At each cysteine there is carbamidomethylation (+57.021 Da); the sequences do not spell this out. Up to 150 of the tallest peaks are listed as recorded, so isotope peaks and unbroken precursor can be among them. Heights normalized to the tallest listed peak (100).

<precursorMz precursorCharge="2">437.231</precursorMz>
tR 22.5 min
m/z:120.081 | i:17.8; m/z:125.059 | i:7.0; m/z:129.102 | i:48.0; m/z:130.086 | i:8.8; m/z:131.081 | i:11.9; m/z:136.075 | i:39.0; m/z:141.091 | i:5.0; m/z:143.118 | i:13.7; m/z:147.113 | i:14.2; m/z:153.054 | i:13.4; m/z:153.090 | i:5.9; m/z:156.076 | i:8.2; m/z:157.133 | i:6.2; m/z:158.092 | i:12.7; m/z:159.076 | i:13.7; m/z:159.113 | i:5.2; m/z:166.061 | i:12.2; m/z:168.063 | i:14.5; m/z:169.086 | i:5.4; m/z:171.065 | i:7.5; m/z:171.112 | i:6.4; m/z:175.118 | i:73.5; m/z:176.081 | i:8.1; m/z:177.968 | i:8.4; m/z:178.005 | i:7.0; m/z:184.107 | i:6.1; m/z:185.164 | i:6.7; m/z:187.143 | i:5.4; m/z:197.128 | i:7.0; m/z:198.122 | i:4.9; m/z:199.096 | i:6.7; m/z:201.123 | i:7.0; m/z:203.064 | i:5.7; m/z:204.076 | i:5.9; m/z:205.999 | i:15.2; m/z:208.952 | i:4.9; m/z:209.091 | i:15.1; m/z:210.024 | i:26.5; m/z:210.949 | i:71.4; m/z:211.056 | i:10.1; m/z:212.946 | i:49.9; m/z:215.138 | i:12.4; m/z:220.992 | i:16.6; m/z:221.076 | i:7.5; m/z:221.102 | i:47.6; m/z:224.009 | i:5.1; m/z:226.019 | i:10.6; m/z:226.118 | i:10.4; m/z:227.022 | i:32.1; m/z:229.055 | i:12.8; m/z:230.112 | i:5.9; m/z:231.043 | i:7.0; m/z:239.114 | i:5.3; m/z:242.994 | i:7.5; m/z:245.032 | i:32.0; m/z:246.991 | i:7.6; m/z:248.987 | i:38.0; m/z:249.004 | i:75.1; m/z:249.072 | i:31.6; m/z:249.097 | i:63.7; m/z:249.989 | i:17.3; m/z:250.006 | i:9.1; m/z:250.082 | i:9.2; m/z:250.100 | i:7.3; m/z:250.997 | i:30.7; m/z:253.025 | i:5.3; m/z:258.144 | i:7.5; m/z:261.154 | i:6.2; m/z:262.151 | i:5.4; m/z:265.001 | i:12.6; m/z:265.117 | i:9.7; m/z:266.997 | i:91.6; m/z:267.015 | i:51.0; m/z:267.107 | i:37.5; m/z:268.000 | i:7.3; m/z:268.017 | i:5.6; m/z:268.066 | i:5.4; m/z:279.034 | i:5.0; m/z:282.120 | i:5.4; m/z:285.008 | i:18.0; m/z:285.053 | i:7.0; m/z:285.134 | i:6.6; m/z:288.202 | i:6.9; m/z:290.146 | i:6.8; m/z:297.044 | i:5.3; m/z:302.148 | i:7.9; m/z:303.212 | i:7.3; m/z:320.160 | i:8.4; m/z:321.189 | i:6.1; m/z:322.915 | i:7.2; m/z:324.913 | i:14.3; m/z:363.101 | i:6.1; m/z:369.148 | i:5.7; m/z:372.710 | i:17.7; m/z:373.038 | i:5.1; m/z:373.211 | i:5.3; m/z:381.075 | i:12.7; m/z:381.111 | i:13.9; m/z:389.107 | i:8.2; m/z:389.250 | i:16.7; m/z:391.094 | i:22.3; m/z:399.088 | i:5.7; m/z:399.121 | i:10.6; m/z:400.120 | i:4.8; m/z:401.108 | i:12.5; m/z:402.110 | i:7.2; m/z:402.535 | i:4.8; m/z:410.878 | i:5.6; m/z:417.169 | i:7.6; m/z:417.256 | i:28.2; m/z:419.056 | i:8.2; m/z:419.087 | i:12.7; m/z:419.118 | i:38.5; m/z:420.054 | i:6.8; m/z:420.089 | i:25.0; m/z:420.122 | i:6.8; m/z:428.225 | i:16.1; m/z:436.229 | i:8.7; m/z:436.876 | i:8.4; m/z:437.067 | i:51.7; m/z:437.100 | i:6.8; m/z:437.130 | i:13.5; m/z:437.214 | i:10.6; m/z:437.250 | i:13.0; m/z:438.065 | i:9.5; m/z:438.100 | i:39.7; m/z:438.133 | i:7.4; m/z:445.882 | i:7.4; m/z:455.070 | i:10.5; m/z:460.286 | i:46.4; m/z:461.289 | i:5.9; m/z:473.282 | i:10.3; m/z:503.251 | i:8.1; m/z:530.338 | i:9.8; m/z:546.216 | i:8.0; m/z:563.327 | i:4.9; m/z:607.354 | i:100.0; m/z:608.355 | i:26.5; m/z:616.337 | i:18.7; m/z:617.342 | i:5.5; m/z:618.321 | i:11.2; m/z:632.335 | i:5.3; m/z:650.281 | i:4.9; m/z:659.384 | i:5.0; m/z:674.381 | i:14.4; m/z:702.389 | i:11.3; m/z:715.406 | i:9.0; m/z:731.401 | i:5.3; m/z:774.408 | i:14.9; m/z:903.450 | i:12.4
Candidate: EHFATIR
ID confidence: 99%
Modified residues: none
Theoretical neutral mass: 872.4505 Da
Explained intensity: 20%
Protein's organism: Homo sapiens
Precursor neutral mass: 872.447 Da
Order not fixed by the main ion series: none
Matched peaks:
ion	m/z
y1	175.118
y2	288.202
y3	389.250
y4	460.286
y5	607.354
y6 2+	372.710
b2	267.107
y1-NH3	158.092
b2-H2O	249.097
a2	239.114
p-H2O 2+	428.225
FAT-H2O internal	302.148
FAT internal	320.160
Imm-F	120.081
y6 2+ 13C	373.211
y4 13C	461.289
y5 13C	608.355
Probable co-eluting peptide: NKYEDEINKR [z=3] - y2 303.212, y3 417.256, y4 530.338, y5 659.384, y6 774.408, y7 903.450

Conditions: The sample is from Homo sapiens. Sample details: strain: hTERT ipn02.3 2lambda Schwann cell line; material: cultured Schwann cells; genotype: NF2 knockout; clone: NF2 knockout clone 3; medium: DMEM with 10% fetal bovine serum; extract: multiplexed kinase inhibitor bead (MIB) enrichment. The proteins underwent trypsin digestion. Precursors were fragmented using HCD; instrument: Q Exactive HF.